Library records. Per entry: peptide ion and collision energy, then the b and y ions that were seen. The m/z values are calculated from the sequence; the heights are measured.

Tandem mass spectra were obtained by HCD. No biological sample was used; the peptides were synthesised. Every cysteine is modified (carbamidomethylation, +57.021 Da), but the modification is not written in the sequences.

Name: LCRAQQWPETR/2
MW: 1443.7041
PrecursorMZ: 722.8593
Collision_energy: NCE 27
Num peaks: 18
175.119 19 y1
274.122 4 b2
276.167 100 y2
430.223 8 b3
472.232 2 b7++
501.260 2 b4
502.262 23 y4
586.302 4 y9++
629.319 4 b5
666.317 4 y10++
688.341 10 y5
757.377 8 b6
816.400 9 y6
943.457 22 b7
944.458 13 y7
1015.496 13 y8
1169.552 63 b9
1270.600 8 b10

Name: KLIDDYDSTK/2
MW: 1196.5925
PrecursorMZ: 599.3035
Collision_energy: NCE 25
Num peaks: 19
147.113 15 y1
242.186 27 b2
248.160 7 y2
335.193 39 y3
355.270 19 b3
450.219 5 y4
470.297 19 b4
478.714 1 y8++
535.256 2 y9++
585.324 17 b5
613.283 25 y5
728.310 25 y6
748.388 2 b6
843.337 43 y7
863.415 22 b7
950.447 4 b8
956.421 100 y8
1051.494 11 b9
1069.505 71 y9

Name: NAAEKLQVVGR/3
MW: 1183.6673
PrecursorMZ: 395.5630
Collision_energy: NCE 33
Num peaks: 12
175.119 100 y1
186.087 3 b2
232.140 12 y2
314.177 63 b6++
331.209 19 y3
400.261 9 y7++
430.277 10 y4
464.782 5 y8++
500.301 6 y9++
558.336 17 y5
671.420 22 y6
799.515 4 y7

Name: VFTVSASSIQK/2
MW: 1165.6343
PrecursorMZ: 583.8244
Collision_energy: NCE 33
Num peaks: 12
147.113 48 y1
247.144 43 b2
275.171 18 y2
348.192 19 b3
388.255 9 y3
475.287 13 y4
562.320 24 y5
633.357 25 y6
720.389 100 y7
819.457 40 y8
920.505 80 y9
1067.573 13 y10

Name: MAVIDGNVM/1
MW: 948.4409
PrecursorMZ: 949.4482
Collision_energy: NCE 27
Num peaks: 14
150.058 1 y1
203.085 39 b2
249.127 5 y2
302.153 100 b3
363.170 2 y3
415.237 20 b4
420.191 2 y4
530.264 25 b5
535.218 5 y5
587.286 11 b6
648.302 15 y6
701.329 40 b7
747.371 4 y7
800.397 67 b8

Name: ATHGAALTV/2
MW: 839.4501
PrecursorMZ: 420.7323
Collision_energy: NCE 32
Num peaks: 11
110.071 26 imm H
118.086 54 y1
173.092 3 b2
219.134 67 y2
310.151 15 b3
362.193 3 b8++
367.172 20 b4
438.210 50 b5
509.247 100 b6
622.331 43 b7
723.378 7 b8

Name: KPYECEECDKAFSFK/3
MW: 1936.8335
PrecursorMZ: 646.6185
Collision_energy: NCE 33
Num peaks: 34
147.113 71 y1
195.113 8 b3++
226.155 31 b2
294.181 38 y2
364.211 8 y6++
381.213 39 y3
389.218 9 b3
404.171 8 b6++
501.739 15 y8++
518.261 14 b4
528.282 30 y4
566.261 4 y9++
599.319 52 y5
670.268 3 b10++
678.292 15 b5
705.787 9 b11++
710.797 27 y11++
727.414 20 y6
775.319 32 y12++
779.321 4 b12++
807.334 20 b6
822.837 6 b13++
842.441 26 y7
856.850 62 y13++
896.371 12 b14++
905.377 100 y14++
936.377 23 b7
1002.471 26 y8
1096.407 5 b8
1131.514 19 y9
1211.434 23 b9
1260.557 11 y10
1420.587 19 y11
1549.630 11 y12